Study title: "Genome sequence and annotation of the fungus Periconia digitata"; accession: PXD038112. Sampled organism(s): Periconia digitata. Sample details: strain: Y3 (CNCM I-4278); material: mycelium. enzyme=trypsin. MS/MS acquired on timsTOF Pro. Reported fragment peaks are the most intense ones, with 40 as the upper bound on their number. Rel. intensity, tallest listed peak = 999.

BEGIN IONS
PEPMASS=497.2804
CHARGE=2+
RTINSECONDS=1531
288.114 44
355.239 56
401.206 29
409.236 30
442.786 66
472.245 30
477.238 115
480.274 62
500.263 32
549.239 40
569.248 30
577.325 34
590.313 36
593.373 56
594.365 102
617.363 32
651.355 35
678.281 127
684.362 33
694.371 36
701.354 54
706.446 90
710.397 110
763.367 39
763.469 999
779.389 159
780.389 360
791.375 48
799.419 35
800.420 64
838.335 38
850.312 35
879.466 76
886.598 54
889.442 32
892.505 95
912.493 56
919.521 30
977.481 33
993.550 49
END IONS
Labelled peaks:
y3+ +VYK 409.236
y4+ +A 480.274
y5+ +L 593.373
y6+ +L 706.446
y7+ +G 763.469
y8+ +E 892.505
b3+ +TEG 288.114
b4+ +L 401.206
p+ 993.550
Possible peptides: {"TEGLLAVYK": "almost certain, 99%"}
Chemical formula: C46H76N10O14 | Intensity explained: 42% | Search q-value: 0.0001 | Protein match: Mitochondrial oxaloacetate transport protein (PDIGIT_LOCUS14167, A0A9W4UT32) | Organism: Periconia digitata | Order taken from the database: V7-K9